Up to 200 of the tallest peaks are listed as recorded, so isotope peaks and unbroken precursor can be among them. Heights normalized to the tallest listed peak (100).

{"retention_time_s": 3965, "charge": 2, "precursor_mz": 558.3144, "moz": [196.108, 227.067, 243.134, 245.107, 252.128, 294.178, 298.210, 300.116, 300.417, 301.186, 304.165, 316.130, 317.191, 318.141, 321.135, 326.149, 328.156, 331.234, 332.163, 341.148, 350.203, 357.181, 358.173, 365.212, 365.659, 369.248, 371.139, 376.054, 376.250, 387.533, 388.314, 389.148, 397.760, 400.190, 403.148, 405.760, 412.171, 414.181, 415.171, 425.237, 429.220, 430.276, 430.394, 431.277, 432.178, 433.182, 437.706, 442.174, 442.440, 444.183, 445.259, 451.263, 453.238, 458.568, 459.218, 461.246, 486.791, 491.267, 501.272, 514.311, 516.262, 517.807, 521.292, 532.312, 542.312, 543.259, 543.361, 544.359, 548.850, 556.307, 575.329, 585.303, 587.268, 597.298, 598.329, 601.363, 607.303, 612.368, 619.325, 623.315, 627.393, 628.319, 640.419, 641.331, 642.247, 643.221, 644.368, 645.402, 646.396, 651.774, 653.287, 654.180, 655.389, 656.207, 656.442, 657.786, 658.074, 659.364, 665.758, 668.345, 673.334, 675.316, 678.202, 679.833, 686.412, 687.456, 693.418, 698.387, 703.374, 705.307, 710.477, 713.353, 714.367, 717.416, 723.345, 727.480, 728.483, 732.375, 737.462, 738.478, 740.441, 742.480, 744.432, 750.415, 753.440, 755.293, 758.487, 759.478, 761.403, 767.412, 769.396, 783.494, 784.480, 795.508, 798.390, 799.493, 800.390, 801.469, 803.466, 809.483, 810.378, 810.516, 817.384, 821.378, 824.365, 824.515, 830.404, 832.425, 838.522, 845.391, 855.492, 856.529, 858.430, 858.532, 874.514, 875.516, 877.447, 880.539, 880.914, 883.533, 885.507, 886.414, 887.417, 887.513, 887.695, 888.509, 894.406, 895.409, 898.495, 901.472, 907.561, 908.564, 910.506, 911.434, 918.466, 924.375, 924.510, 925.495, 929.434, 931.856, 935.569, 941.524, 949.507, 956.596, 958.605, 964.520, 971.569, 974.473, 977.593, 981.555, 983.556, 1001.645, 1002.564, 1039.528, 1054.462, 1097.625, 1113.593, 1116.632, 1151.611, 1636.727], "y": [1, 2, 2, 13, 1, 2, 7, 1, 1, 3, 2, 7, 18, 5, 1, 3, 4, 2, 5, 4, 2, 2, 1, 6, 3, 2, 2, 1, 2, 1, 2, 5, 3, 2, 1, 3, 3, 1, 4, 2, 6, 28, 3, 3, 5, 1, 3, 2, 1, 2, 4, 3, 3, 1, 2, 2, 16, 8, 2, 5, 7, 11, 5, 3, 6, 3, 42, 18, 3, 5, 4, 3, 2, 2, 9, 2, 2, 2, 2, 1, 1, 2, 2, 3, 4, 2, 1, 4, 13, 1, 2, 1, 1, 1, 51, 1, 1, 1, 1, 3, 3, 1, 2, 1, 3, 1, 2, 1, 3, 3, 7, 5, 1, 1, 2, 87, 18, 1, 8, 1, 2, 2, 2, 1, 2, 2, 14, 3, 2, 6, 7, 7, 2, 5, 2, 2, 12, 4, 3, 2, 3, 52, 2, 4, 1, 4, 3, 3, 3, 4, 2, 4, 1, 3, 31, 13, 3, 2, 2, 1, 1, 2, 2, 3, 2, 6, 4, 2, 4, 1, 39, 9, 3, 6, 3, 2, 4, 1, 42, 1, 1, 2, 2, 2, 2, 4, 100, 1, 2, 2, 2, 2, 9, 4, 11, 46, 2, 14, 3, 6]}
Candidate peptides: {"GSPM[Oxidation]ALLLAAR": "near certain"}
Mods: oxidation on M4
Share of listed intensity explained: 41%
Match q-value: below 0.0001
Protein: Uncharacterized protein C6orf132 (C6orf132, Q5T0Z8)
Protein positions: 836-846
Species: Homo sapiens
Residues the ladder does not order: G1-S2, A9-R11
Fragment ions:
317.19  y_3+
430.28  y_4+
543.36  y_5+
656.44  y_6+
727.48  y_7+
874.51  y_8+
971.57  y_9+
389.15  b_4+
810.52  y_8-CH4SO+
521.29  y_10-NH3++
371.14  b_4-H2O+
442.17  b_5-H2O+
668.35  b_7-H2O+
298.21  int(ALL)
316.13  int(PM[Oxidation]A)
332.16  int(M[Oxidation]AL)
369.25  int(LLAA)
431.28  y_4+ isotope
728.48  y_7+ isotope
875.52  y_8+ isotope

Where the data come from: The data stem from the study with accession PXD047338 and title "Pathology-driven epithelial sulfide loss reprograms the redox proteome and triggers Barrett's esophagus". The specimen is from Homo sapiens. Experimental condition: material: esophageal biopsy. Proteins were digested with trypsin. The mass spectrometer used for acquisition was timsTOF Pro 2.